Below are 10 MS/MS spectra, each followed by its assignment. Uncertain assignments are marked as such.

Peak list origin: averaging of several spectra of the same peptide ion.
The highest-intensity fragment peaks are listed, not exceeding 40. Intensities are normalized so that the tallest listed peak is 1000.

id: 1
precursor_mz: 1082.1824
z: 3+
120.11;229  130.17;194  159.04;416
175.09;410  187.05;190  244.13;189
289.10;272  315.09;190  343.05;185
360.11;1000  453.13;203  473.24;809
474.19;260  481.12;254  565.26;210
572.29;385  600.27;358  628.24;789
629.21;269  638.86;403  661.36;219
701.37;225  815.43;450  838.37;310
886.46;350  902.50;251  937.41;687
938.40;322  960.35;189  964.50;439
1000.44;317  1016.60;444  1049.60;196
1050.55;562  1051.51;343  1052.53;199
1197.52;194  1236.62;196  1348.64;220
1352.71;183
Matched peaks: immonium F = 120.11, immonium W = 159.04, y1 = 175.09, y2 = 289.10, b5(2+) = 315.09, y3-NH3 = 343.05, y3 = 360.11, a4 = 453.13, y4 = 473.24, y4 isotope = 474.19, b4 = 481.12, y5 = 572.29, a5 = 600.27, b5 = 628.24, b5 isotope = 629.21, y6 = 701.37, y7 = 815.43, b7 = 838.37, y8 = 886.46, b8 = 937.41, b8 isotope = 938.40, y9 = 1000.44, b19(2+) = 1049.60, b9 = 1050.55, b9 isotope = 1051.51, b10 = 1236.62, y12 = 1348.64
Match: LDDHFPLVIWQTGSGTQ[Deamidated]SNM[Oxidation]NANEVIANR - tentative; LDDHFPLVIWQ[Deamidated]TGSGTQSNM[Oxidation]NANEVIANR - speculative; LDDHFPLVIWQTGSGTQSN[Deamidated]M[Oxidation]NANEVIANR - speculative
Positional isomers that this scan does not fully resolve.

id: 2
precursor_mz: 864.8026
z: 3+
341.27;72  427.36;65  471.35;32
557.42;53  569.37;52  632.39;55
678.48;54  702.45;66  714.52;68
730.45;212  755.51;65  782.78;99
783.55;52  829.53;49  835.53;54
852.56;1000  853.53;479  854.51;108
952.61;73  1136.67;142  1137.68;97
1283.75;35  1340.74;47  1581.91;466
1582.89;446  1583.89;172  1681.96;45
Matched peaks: b7 = 714.52, y6 = 755.51, y15-H2O(2+) = 782.78, y7-NH3 = 835.53, y7 = 852.56, y7 isotope = 853.53, y10 = 1136.67, y10 isotope = 1137.68, y11 = 1283.75, y12 = 1340.74, y15 = 1581.91, y15 isotope = 1582.89
Match: LLESTGIVVVPGSGFGQVPGTWHVR - good
Molecular formula: C119H186N32O33
Monoisotopic mass: 2591.3860 Da
Bonds covered: 7 of 24

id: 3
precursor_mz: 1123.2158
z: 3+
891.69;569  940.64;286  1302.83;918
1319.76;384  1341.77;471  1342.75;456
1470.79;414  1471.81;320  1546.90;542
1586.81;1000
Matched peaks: b18-H2O(2+) = 940.64, y11 = 1341.77, y11 isotope = 1342.75, y12 = 1470.79, y12 isotope = 1471.81, b15 = 1546.90
Match: LDALAGSHPIEVDIN[Deamidated]HVDEIDEIFDAISYR - tentative

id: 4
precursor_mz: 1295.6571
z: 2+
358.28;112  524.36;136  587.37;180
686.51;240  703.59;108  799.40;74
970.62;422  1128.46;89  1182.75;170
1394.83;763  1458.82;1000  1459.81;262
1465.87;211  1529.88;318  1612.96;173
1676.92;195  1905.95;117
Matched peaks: b6 = 587.37, b7 = 686.51, y6 = 703.59, y13 = 1458.82, y13 isotope = 1459.81, y14 = 1529.88, y15 = 1676.92
Match: LGSEVTVVEFAPDIVPSM[Oxidation]DGEVRK - good
Molecular formula: C113H184N28O39S
Monoisotopic mass: 2589.2996 Da
Bonds covered: 6 of 23

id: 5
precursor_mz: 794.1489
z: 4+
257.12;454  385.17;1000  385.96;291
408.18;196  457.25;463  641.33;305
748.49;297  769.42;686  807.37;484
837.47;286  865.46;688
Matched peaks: b2 = 257.12, b3 = 385.17, b5 = 641.33, b6 = 769.42, y7 = 807.37, y9-H3PO4 = 837.47, b7-NH3 = 865.46
Match: QQQQQQLAPSPAPLNLAPTGVAAGPSS[Phospho]PPSR - speculative; QQQQQQLAPSPAPLNLAPTGVAAGPS[Phospho]SPPSR - speculative; QQQQQQLAPSPAPLNLAPTGVAAGPSSPPS[Phospho]R - speculative
Positional isomers that this scan does not fully resolve.

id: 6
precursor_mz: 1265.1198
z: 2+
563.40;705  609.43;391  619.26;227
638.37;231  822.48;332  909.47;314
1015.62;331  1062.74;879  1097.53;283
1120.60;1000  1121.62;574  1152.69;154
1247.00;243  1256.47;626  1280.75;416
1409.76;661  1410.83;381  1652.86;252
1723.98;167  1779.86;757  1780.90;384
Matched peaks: y5 = 563.40, a6 = 609.43, b6-H2O = 619.26, y8 = 822.48, y9 = 909.47, y20(2+) = 1015.62, b11 = 1062.74, y11 = 1120.60, y11 isotope = 1121.62, precursor-H2O(2+) = 1256.47, b13 = 1280.75, b14 = 1409.76, b14 isotope = 1410.83, y18 = 1779.86, y18 isotope = 1780.90
Match: LISGEHIGALAMSEPNSGSDVVSMK - good
Molecular formula: C106H177N29O38S2
Monoisotopic mass: 2528.2251 Da
Bonds covered: 8 of 24

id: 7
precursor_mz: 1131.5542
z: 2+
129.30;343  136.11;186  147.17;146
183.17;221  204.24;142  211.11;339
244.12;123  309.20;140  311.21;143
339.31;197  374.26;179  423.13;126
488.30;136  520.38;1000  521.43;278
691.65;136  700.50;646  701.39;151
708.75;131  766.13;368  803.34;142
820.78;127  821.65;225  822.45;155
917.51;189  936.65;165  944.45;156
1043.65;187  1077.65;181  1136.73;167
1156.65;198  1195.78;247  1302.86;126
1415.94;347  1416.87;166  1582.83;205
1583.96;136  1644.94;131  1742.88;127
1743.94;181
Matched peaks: y1-H2O = 129.30, immonium Y = 136.11, y1 = 147.17, b3-H2O or y3 = 423.13, y4 = 520.38, y4 isotope = 521.43, b11(2+) = 700.50, b12(2+) = 766.13, b7 = 944.45, b8 = 1043.65, b9 = 1156.65, b14 = 1742.88
Match: NYYHDNHVIQDMLVPLYK - firm
Molecular formula: C104H152N26O29S
Monoisotopic mass: 2261.0939 Da
Bonds covered: 7 of 17

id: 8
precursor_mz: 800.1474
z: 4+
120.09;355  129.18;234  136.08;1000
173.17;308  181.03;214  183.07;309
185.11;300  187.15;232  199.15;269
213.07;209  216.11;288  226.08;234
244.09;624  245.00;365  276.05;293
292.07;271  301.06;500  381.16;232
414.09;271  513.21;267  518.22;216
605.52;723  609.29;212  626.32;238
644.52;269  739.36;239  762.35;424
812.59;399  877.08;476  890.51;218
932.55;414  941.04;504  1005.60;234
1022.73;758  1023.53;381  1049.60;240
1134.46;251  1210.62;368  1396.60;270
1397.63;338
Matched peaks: immonium F = 120.09, immonium Y = 136.08, a2 = 216.11, b2-H2O = 226.08, b2 = 244.09, y2-H2O = 276.05, b3 = 301.06, y3 = 381.16, b4 = 414.09, b5 = 513.21, y4 = 518.22, b6-NH3 = 609.29, b6 = 626.32, b7 = 739.36, y6 = 762.35, y13(2+) = 812.59, y14(2+) = 877.08, y7 = 890.51, y15-H2O(2+) = 932.55, y8 = 1005.60, y16(2+) or y26-H2O(3+) = 1022.73, y9 = 1134.46, y11 = 1396.60
Match: NEGLVLLADEVYQ[Deamidated]ENIYVEDKPFHSFK - fair; NEGLVLLADEVYQEN[Deamidated]IYVEDKPFHSFK - speculative
Positional isomers that this scan does not fully resolve.

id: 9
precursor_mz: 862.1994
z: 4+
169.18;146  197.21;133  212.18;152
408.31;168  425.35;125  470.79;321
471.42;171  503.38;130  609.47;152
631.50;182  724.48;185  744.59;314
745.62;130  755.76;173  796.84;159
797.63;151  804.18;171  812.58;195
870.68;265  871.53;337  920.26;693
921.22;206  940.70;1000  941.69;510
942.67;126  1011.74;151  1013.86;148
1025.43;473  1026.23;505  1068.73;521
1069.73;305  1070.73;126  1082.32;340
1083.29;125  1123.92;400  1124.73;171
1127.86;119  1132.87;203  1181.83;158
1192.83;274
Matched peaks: y8(2+) = 470.79, y4 = 503.38, y5 = 631.50, y6 = 744.59, y6 isotope = 745.62, b22(3+) = 812.58, b15(2+) = 870.68, b16(2+) = 920.26, y8 = 940.70, y8 isotope = 941.69, y9 = 1011.74, b18(2+) = 1026.23, y10 = 1068.73, y10 isotope = 1069.73, y20(2+) = 1082.32, y11 = 1181.83
Match: LGADWLHMDIMDGHFVPN[Deamidated]LTIGAPVIQSLRK - good
Molecular formula: C156H245N41O43S2
Monoisotopic mass: 3444.7686 Da
Bonds covered: 11 of 30

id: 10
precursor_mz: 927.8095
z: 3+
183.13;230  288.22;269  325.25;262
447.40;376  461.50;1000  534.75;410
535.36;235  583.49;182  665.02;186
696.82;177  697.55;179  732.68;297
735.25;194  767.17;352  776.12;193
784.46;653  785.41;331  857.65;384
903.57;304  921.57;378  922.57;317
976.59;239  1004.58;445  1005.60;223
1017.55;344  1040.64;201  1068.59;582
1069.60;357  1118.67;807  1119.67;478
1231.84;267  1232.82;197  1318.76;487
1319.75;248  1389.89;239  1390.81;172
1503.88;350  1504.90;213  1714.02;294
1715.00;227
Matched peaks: y2 = 288.22, b7(2+) = 461.50, b8(2+) = 534.75, b9(2+) or y5-H2O = 583.49, b11(2+) = 696.82, b12(2+) = 732.68, b13-H2O(2+) = 767.17, b13(2+) = 776.12, b6 = 784.46, b6 isotope = 785.41, y16(2+) = 857.65, y8 = 903.57, b7 = 921.57, y9 = 1017.55, b18(2+) = 1040.64, b8 = 1068.59, b8 isotope = 1069.60, y10 = 1118.67, y10 isotope = 1119.67, y11 = 1231.84, y11 isotope = 1232.82, y12 = 1318.76, y12 isotope = 1319.75, y13 = 1389.89, y13 isotope = 1390.81, y14 = 1503.88, y14 isotope = 1504.90, y16 = 1714.02, y16 isotope = 1715.00
Match: M[Oxidation]RFVYAHFPINASITNSNTAIEIR - firm
Molecular formula: C124H193N35O36S
Monoisotopic mass: 2780.4068 Da
Bonds covered: 12 of 23

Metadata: The sample is from Zea mays. Method used for fragmentation: HCD. Fragment m/z values are accurate only to about 0.5.